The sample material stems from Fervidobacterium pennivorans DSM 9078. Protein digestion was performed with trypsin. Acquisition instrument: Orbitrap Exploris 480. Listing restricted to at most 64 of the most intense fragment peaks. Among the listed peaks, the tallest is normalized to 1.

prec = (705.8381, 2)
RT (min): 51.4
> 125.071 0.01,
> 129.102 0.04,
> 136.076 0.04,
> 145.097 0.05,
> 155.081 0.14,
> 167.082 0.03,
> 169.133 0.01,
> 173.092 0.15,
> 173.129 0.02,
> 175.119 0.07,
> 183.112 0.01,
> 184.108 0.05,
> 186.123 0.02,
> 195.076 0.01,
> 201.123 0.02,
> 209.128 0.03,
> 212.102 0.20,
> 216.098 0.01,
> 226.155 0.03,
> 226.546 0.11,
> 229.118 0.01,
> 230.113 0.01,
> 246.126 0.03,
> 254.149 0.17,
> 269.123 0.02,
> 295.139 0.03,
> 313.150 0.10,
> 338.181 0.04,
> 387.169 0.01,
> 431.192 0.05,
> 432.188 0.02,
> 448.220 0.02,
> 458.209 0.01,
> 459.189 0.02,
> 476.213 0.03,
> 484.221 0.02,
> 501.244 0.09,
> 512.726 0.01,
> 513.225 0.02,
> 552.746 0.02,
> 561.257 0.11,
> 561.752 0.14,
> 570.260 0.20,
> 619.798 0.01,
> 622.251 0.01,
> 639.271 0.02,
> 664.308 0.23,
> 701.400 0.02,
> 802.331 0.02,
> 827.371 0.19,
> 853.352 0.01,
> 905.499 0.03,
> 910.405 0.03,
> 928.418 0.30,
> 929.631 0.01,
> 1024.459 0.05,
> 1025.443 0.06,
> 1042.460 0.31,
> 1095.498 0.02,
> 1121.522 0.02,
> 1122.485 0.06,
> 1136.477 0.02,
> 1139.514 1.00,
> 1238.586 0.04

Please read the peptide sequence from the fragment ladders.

Precursor record: m/z 705.8381 | charge 2+ | neutral mass 1409.662 Da.

For the y series, read from the C-terminus and start from water plus a proton (19.018):
y1 175.119: +156.101 = R
y2 338.181: +163.062 = Y
y3 501.244: +163.063 = Y
y4 664.308: +163.064 = Y
y5 827.371: +163.063 = Y
y6 928.418: +101.047 = T
y7 1042.460: +114.042 = N
y8 1139.514: +97.054 = P
y9 1238.586: +99.072 = V
Taking the last y ion from MH+ leaves 172.08 = a gap, perhaps A + T

These singly charged ions give only part of the sequence: [172.08 Da]VPNTYYYYR.

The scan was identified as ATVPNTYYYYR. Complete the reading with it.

172.08: AT, 172.085 by calculation
Total: 1409.662 Da calculated, 1409.662 Da from the precursor.

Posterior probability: 99%
Peaks accounted for:
m/z 136.076: immonium Y
m/z 145.097: a_2
m/z 155.081: b_2-H2O
m/z 173.092: b_2
m/z 173.129: int TV-CO
m/z 175.119: y_1
m/z 183.112: int TV-H2O
m/z 184.108: int PN-CO
m/z 201.123: int TV
m/z 212.102: int PN
m/z 216.098: int NT
m/z 254.149: b_3-H2O
m/z 295.139: int PNT-H2O
m/z 313.150: int PNT
m/z 338.181: y_2
m/z 476.213: int PNTY
m/z 484.221: y_3-NH3
m/z 501.244: y_3
m/z 512.726: y_7-H2O 2+
m/z 513.225: y_7-NH3 2+
m/z 561.257: y_8-H2O 2+
m/z 561.752: y_8-NH3 2+
m/z 570.260: y_8 2+
m/z 619.798: y_9 2+
m/z 664.308: y_4
m/z 827.371: y_5
m/z 910.405: y_6-H2O
m/z 928.418: y_6
m/z 1024.459: y_7-H2O
m/z 1025.443: y_7-NH3
m/z 1042.460: y_7
m/z 1122.485: y_8-NH3
m/z 1139.514: y_8
m/z 1238.586: y_9